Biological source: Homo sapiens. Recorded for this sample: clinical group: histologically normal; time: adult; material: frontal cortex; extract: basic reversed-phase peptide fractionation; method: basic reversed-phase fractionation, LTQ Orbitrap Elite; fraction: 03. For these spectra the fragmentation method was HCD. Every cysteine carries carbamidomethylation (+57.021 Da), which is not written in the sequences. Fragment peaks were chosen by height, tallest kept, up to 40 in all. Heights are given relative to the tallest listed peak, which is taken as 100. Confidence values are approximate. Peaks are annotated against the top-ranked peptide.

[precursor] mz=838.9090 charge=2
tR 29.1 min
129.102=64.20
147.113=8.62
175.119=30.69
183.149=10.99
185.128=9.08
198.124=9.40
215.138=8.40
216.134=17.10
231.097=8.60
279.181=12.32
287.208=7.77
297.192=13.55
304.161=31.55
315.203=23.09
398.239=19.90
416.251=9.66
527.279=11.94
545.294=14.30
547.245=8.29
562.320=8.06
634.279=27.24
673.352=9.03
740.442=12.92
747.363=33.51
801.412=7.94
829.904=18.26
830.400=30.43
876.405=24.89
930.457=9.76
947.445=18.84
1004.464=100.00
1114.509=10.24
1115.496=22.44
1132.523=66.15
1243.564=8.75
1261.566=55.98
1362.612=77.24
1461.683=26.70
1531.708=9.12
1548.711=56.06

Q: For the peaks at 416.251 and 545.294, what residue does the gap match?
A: That is a gap of 129.043, so it matches glutamate (E) (residue mass 129.043).

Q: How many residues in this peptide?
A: Residues: 15.

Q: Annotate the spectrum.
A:
  175.12 y1
  304.16 y2
  547.25 y4
  634.28 y5
  747.36 y6
  876.41 y7
  947.45 y8
  1004.46 y9
  1132.52 y10
  1261.57 y11
  1362.61 y12
  1461.68 y13
  1548.71 y14
  216.13 b2
  315.20 b3
  416.25 b4
  545.29 b5
  673.35 b6
  801.41 b8
  930.46 b9
  1114.51 y10-H2O
  1115.50 y10-NH3
  1243.56 y11-H2O
  198.12 b2-H2O
  297.19 b3-H2O
  398.24 b4-H2O
  527.28 b5-H2O
  287.21 a3
  829.90 p-H2O^2
  830.40 p-NH3^2
  231.10 int. TE

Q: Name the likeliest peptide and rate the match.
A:
#1 KSVTEQGAELSNEER	0.99

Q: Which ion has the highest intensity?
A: Assignment for m/z 1004.464: y9, i.e. the last 9 residues (GAELSNEER), charge 1+.

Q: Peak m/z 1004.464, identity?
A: m/z 1004.464 is due to y9, that is, the last 9 residues (GAELSNEER), charge 1+.

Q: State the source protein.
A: 14-3-3 protein zeta/delta (YWHAZ, P63104), residues 27 to 41.

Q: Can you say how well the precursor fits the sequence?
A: The error is +1.3 ppm relative to the theoretical m/z of 838.9079.